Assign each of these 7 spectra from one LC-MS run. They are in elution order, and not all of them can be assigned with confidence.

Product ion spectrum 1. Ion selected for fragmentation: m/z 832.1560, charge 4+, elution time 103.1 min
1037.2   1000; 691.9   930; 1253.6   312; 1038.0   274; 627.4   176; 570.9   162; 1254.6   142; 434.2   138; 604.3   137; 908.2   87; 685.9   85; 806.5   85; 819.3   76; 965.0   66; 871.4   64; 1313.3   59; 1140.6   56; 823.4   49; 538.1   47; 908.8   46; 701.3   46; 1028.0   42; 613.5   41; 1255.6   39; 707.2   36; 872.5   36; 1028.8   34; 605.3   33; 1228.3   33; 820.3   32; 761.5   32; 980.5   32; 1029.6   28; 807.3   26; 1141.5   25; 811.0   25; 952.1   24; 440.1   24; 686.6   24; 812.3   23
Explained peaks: 806.5 (y15^2+); 952.1 (y18^2+ +SM(+15.99)G); 980.5 (y19^2+ +G); 1037.2 (y20^2+ +P(+15.99)); 691.9 (y20^3+); 1228.3 (y24^2+); 1313.3 (y26^2+ +P(+15.99)G); 434.2 (b2 +(+229.16)-GF); 604.3 (b4 +P(+15.99)G); 701.3 (b5 +P); 871.4 (b7 +P(+15.99)G); 1140.6 (b10 +PDG); 570.9 (b10^2+); 1253.6 (b11 +L); 627.4 (b11^2+); 1028.0 (y20-H2O^2+); 908.2 (y27^3+ or y17^2+); 605.3 (b4 M+1); 872.5 (b7 M+1); 1141.5 (b10 M+1); 1254.6 (b11 M+1)
Suggested sequence: (+229.16)-GFP(+15.99)GPP(+15.99)GPDGLP(+15.99)GSM(+15.99)GPP(+15.99)GTP(+15.99)SVDHGFLVTR
Confidence in the match: very low, 15%
Not ruled out: (+229.16)-GFP(+15.99)GPP(+15.99)GPDGLP(+15.99)GSM(+15.99)GP(+15.99)P(+15.99)GTPSVDHGFLVTR [very low, 15%]

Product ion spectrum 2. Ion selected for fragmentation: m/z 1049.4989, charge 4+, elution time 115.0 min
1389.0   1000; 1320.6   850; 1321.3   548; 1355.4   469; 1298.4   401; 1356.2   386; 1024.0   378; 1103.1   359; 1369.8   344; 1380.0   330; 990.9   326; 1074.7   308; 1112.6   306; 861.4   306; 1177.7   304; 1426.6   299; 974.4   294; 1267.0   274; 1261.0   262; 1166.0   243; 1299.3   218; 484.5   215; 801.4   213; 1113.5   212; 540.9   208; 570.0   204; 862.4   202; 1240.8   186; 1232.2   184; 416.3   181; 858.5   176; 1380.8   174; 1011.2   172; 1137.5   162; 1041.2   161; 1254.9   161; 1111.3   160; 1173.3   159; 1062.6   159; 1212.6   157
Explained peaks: 416.3 (y4); 861.4 (y8); 974.4 (y9 +L); 1111.3 (y10 +H); 1212.6 (y11 +T); 801.4 (y15^2+); 858.5 (y16^2+ +N); 1267.0 (y23^2+); 1380.0 (y25^2+ +PQ); 1062.6 (b8); 1240.8 (b20^2+); 1355.4 (b22^2+ +NN(+0.98)); 1074.7 (b27^3+); 1112.6 (b28^3+ or y20^2+); 862.4 (y8 M+1)
Suggested sequence: (+229.16)-LYGITTALSQC(+57.02)PQGHNYC(+57.02)SVNN(+0.98)GGC(+57.02)THLC(+57.02)LATPGSR
Confidence in the match: low, 40%
Not ruled out: (+229.16)-LYGITTALSQC(+57.02)PQGHNYC(+57.02)SVNNGGC(+57.02)THLC(+57.02)LATPGSR via the M+1 peak [very low, 30%]; (+229.16)-LYGITTALSQC(+57.02)PQGHNYC(+57.02)SVN(+0.98)NGGC(+57.02)THLC(+57.02)LATPGSR [very low, 5%]

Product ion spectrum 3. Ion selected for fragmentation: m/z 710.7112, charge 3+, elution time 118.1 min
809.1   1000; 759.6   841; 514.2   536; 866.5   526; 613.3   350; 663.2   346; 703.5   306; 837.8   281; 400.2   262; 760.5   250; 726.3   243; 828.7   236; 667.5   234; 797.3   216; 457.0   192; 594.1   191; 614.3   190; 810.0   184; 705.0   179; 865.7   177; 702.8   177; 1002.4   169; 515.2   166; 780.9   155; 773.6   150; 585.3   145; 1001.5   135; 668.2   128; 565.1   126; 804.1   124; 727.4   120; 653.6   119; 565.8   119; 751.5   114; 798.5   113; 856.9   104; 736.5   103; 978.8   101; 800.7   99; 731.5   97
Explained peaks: 400.2 (y3 +PQR); 613.3 (y5 +VN); 726.3 (y6 +L); 797.3 (y7 +A); 773.6 (y14^2+); 585.3 (b3 +(+229.16)-HFA); 667.5 (b10^2+); 702.8 (b11^2+ +A); 759.6 (b12^2+ +L); 978.8 (b16^2+); 856.9 (b14-H2O^2+); 514.2 (y4 or b2); 565.1 (y10^2+ or b8^2+); 809.1 (y15^2+ or b13^2+); 1001.5 (b7 or y9); 727.4 (y6 M+1); 798.5 (y7 M+1)
Suggested sequence: (+229.16)-HFAPGDFQGFALVNPQR
Confidence in the match: high, 99%
Not ruled out: -
Backbone bonds with an ion: 6 of 16; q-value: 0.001; Source protein: Basement membrane-specific heparan sulfate proteoglycan core protein (HSPG2, P98160); Position in protein: 1347-1363

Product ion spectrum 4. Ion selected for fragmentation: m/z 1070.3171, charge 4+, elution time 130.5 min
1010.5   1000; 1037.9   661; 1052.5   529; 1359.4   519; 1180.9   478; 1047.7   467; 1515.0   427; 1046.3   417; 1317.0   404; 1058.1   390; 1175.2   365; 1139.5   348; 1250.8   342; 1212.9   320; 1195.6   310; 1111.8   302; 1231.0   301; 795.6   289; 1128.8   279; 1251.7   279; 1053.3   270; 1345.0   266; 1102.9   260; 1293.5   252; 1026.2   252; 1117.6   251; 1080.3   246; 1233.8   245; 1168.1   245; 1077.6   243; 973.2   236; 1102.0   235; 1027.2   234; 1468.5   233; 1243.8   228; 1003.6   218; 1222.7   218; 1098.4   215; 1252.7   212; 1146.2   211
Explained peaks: nothing assigned
Suggested sequence: unassigned

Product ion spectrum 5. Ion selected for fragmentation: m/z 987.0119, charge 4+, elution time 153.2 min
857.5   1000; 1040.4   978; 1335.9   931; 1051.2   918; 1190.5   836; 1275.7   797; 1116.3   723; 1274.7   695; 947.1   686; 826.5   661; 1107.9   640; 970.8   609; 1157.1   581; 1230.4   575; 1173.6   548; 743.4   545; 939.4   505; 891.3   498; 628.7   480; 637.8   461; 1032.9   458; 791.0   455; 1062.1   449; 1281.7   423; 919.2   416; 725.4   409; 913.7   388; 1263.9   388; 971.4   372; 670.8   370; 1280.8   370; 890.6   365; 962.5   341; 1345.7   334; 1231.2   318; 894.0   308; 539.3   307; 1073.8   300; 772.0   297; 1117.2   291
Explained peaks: 539.3 (y2 +YK(+229.16)); 725.4 (y3 +W); 826.5 (y4 +T); 939.4 (y5 +I); 1040.4 (y6 +T); 1274.7 (y8 +PH); 1345.7 (y9 +A); 1116.3 (y17^2+); 1173.6 (y18^2+ +D); 1280.8 (y20^2+ +TL); 891.3 (b7); 1190.5 (b10 +LAN(+0.98)); 743.4 (b13^2+ +GHT); 857.5 (b15^2+ +LD); 913.7 (b16^2+ +L); 970.8 (b17^2+ +N); 1051.2 (b18^2+ +C(+57.02)); 1107.9 (b19^2+ +L); 1157.1 (b20^2+ +V); 1335.9 (b24^2+); 1073.8 (b29^3+); 772.0 (y11-H2O^2+)
Suggested sequence: (+229.16)-IESSSASLAN(+0.98)GHTLDLNC(+57.02)LVASQAPHTITWYK(+229.16) via the M+1 peak
Confidence in the match: fairly high, 90%
Not ruled out: -
Backbone bonds with an ion: 18 of 31; Source protein: Basement membrane-specific heparan sulfate proteoglycan core protein (HSPG2, P98160); Position in protein: 2538-2569

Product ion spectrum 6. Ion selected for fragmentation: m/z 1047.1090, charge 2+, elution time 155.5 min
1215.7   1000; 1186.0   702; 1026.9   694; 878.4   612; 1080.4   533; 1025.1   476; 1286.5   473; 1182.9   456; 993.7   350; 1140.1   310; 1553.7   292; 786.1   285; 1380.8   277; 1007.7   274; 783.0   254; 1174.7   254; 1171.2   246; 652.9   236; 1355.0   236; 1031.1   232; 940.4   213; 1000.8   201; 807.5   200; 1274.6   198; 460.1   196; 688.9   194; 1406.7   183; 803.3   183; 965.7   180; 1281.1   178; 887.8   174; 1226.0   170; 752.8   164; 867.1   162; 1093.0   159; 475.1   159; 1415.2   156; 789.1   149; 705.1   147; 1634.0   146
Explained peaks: 475.1 (y2 +VK(+229.16)); 1215.7 (y9); 1286.5 (y10 +A); 1634.0 (y13 +VTF); 867.1 (y14^2+ +V); 460.1 (b2 +(+229.16)-MV); 807.5 (b5 +VTF); 878.4 (b6 +A)
Suggested sequence: (+229.16)-MVVTFAPVNVTTEVK(+229.16)
Confidence in the match: low, 55%
Not ruled out: -

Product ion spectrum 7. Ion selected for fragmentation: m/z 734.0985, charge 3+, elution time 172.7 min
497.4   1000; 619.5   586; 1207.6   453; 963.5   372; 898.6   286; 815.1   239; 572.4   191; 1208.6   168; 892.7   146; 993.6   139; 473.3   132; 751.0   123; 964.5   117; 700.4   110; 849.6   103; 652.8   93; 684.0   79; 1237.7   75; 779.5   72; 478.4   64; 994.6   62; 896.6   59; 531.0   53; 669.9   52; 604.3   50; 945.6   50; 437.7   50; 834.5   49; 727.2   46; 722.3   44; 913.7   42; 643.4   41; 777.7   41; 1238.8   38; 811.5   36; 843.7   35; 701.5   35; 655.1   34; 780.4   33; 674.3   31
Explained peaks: 572.4 (y3 +PVK(+229.16)); 643.4 (y4 +A); 700.4 (y5 +G); 896.6 (y7 +PV); 993.6 (y8 +P); 497.4 (y8^2+); 1237.7 (y10 +PF); 619.5 (y10^2+); 655.1 (y11^2+ +A); 478.4 (b2 +(+229.16)-FT); 963.5 (b7); 531.0 (b8^2+ +P); 1207.6 (b9 +F); 604.3 (b9^2+); 652.8 (b10^2+ +P); 751.0 (b12^2+ +PV); 779.5 (b13^2+ +G); 815.1 (b14^2+ +A); 945.6 (b7-H2O); 964.5 (b7 M+1); 994.6 (y8 M+1); 1208.6 (b9 M+1); 1238.8 (y10 M+1)
Suggested sequence: (+229.16)-FTAELTAPFPPVGAPVK(+229.16)
Confidence in the match: high, 99%
Not ruled out: -
Backbone bonds with an ion: 9 of 16; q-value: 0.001; Source protein: Collagen alpha-1(VIII) chain (COL8A1, P27658); Position in protein: 618-634

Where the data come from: Species: Homo sapiens. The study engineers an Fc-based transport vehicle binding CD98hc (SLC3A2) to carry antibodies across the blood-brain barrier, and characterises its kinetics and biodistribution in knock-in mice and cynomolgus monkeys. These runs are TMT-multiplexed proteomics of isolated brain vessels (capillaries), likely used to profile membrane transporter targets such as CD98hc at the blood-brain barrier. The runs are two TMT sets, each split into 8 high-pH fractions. Proteolysis: trypsin. Fragmentation was carried out by CID, with Orbitrap Fusion as the instrument. MS2 resolution: low (0.5 m/z tolerance).